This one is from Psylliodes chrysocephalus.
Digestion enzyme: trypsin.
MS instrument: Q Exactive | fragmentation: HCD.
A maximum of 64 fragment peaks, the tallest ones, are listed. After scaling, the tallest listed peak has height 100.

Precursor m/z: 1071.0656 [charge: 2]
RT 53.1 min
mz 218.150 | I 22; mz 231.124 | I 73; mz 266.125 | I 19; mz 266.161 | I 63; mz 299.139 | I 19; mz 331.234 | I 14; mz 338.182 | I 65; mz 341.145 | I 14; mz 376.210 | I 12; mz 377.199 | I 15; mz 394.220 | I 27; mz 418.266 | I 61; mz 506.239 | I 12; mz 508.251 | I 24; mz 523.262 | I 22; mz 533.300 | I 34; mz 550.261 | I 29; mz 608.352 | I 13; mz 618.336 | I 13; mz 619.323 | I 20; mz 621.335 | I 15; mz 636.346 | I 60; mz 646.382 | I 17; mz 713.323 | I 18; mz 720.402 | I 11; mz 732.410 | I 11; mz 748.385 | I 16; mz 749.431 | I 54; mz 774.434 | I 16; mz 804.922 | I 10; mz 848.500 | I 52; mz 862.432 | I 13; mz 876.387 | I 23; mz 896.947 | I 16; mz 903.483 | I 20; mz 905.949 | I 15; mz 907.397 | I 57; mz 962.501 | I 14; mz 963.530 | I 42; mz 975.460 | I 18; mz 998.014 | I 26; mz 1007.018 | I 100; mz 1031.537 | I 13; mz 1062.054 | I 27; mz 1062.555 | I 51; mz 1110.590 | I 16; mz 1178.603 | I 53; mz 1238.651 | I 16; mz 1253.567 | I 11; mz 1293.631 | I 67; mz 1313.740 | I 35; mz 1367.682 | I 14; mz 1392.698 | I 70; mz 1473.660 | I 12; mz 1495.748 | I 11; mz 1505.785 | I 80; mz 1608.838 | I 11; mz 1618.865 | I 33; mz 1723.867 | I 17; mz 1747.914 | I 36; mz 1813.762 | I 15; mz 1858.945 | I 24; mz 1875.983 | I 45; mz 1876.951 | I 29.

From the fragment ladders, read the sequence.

For precursor m/z 1071.0656 and charge 2+: neutral mass 2140.117 Da.

y ions, from the C-terminus, starting at water plus a proton (19.018):
y2 218.150: +199.132 = a gap (could be A + K, in either order)
y3 331.234: +113.084 = L/I
y4 418.266: +87.032 = S
y6 646.382: +228.116 = a gap (could be D + L/I, or E + V, in either order)
y7 774.434: +128.052 = Q
y8 903.483: +129.049 = E
y9 1031.537: +128.054 = Q
y10 1178.603: +147.066 = F
y11 1293.631: +115.028 = D
y12 1392.698: +99.067 = V
y13 1505.785: +113.087 = L/I
y14 1618.865: +113.080 = L/I
y15 1747.914: +129.049 = E
y16 1875.983: +128.069 = Q
How far from the last y ion to MH+? 265.14 = a gap (could be H + K, in either order)

With a proton (1.007) as the starting point, the b ladder from the N-terminus reads:
b2 266.161: +265.154 = a gap (could be H + K, in either order)
b3 394.220: +128.059 = Q
b4 523.262: +129.042 = E
b5 636.346: +113.084 = L/I
b6 749.431: +113.085 = L/I
b7 848.500: +99.069 = V
b8 963.530: +115.030 = D
b9 1110.590: +147.060 = F
b10 1238.651: +128.061 = Q
b11 1367.682: +129.031 = E
b12 1495.748: +128.066 = Q
b13 1608.838: +113.090 = L/I
b14 1723.867: +115.029 = D

Reading, N- to C-terminus: {265.154}QELLVDFQEQLDSL{199.132} (unresolved stretches are given as masses). Mass does not tell L from I, so L stands for either.

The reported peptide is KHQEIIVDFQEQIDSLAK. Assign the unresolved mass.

Gap 265.154 -> KH (265.154)
Gap 199.132 -> AK (199.132)
Whole peptide: calculated 2140.116 Da, measured 2140.117.

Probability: 99%
Fragment ions:
218.15,y2
266.13,HQ internal
266.16,b2
331.23,y3
376.21,b3-H2O
394.22,b3
418.27,y4
506.24,b4-NH3
508.25,HQEI internal
523.26,b4
608.35,a5
618.34,b5-H2O
619.32,b5-NH3
636.35,b5
646.38,y6
732.41,b6-NH3
748.39,b12^2+
749.43,b6
774.43,y7
804.92,b13^2+
848.50,b7
862.43,b14^2+
896.95,b15-H2O^2+
903.48,y8
905.95,b15^2+
962.50,b16^2+
963.53,b8
998.01,b17^2+
1007.02,y17^2+
1031.54,y9
1062.05,prec-H2O^2+
1062.56,prec-NH3^2+
1110.59,b9
1178.60,y10
1238.65,b10
1293.63,y11
1367.68,b11
1392.70,y12
1495.75,b12
1505.79,y13
1608.84,b13
1618.87,y14
1723.87,b14
1747.91,y15
1858.95,y16-NH3
1875.98,y16